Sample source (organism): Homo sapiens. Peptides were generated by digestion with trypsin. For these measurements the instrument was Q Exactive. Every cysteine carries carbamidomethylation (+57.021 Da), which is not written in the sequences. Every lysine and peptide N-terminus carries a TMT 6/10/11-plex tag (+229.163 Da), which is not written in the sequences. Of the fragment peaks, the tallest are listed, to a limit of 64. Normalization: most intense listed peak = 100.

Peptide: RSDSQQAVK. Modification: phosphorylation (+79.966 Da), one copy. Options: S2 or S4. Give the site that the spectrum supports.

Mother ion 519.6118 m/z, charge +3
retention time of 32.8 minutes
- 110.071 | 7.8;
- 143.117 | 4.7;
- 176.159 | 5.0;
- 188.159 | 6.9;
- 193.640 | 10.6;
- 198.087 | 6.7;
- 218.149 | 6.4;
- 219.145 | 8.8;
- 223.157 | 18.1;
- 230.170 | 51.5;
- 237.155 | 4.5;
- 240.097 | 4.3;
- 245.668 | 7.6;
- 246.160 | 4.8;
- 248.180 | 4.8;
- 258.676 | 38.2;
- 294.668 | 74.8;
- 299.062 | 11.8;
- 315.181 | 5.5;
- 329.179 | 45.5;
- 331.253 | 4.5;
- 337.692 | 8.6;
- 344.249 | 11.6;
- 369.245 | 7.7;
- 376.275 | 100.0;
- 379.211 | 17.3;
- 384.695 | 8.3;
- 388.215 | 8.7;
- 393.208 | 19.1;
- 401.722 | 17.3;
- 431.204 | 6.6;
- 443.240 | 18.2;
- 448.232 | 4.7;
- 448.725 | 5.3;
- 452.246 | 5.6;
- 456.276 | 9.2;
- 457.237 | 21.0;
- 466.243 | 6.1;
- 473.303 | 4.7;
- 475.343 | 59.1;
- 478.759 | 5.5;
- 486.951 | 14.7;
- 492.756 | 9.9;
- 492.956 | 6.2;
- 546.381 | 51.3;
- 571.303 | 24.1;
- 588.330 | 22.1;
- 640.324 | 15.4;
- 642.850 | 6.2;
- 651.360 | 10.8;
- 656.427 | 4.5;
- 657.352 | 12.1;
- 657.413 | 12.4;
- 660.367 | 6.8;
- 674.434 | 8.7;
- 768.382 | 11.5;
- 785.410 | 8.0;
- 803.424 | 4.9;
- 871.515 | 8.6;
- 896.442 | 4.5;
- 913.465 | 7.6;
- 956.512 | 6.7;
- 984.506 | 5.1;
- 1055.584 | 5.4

It is on S4, making the peptide RSDS[Phospho]QQAVK. Looking at b3²⁺ at 294.668, b2 at 473.303 and b3 at 588.330, the match is with S4, not with S2.

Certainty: 0.99
Annotated peaks: 376.275: y1, 294.668: b3²⁺, 475.343: y2, 230.170: cleaved tag, 546.381: y3, 329.179: b4-H3PO4²⁺, 571.303: b3-NH3, 588.330: b3, 457.237: b6-H3PO4²⁺, 393.208: b5-H3PO4²⁺, 486.951: prec-H3PO4³⁺, 657.413: y4-NH3, 657.352: b4-H3PO4, 193.640: b1²⁺, 492.756: b7-H3PO4²⁺, 456.276: b2-NH3, 674.434: y4, 871.515: y6-H3PO4, 785.410: b5-H3PO4, 913.465: b6-H3PO4, 984.506: b7-H3PO4, 473.303: b2, 237.155: b2²⁺, 656.427: y4-H2O